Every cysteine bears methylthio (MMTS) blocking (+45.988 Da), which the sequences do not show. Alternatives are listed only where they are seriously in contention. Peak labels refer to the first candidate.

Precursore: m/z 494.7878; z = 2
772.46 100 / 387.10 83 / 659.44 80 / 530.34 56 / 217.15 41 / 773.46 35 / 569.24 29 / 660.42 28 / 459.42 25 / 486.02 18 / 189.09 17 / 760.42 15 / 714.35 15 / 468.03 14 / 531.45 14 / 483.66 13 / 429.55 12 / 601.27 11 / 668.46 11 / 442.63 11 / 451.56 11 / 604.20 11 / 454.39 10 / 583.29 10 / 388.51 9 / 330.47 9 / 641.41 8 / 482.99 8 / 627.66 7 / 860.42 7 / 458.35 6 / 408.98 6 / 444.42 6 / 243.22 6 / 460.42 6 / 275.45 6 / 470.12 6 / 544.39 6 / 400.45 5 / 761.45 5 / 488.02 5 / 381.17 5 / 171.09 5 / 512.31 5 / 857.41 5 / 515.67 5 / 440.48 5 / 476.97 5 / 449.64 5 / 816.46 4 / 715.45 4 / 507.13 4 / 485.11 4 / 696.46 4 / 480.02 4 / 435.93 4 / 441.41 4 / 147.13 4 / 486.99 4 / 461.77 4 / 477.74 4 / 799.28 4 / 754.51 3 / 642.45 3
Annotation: 147.13 [y1 +K]; 275.45 [y2 +K]; 388.51 [y3 +L]; 459.42 [y4 +A]; 659.44 [y6 +EA]; 772.46 [y7 +I]; 387.10 [y7^2+]; 451.56 [y8^2+ +E]; 217.15 [b2 +SE]; 601.27 [b6]; 714.35 [b7 +L]; 641.41 [y6-H2O]; 754.51 [y7-H2O]; 583.29 [b6-H2O]; 696.46 [b7-H2O]; 189.09 [a2]; 330.47 [y6^2+ or b3]; 530.34 [y5 or b5]; 486.02 [parent-H2O^2+]; 460.42 [y4 13C]; 660.42 [y6 13C]; 715.45 [b7 13C]; 773.46 [y7 13C]
Top candidate: SEIEAALKK (prob. 99%)
Elemental formula: C43H77N11O15
Protein: Multifunctional fusion protein (BEMITA_LOCUS764, A0A7S5HGP2)
Location: 51-59
Precursor neutral mass: 987.561 Da
Order taken from the database: E4-A5

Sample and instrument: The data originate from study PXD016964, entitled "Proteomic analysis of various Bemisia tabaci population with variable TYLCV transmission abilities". Source species: Bemisia tabaci. Experimental condition: material: whole adult insects; medium: cotton seedlings. Protease: trypsin. Spectra were acquired on LTQ Orbitrap Velos. The fragment scans are low resolution (about ±0.5 m/z).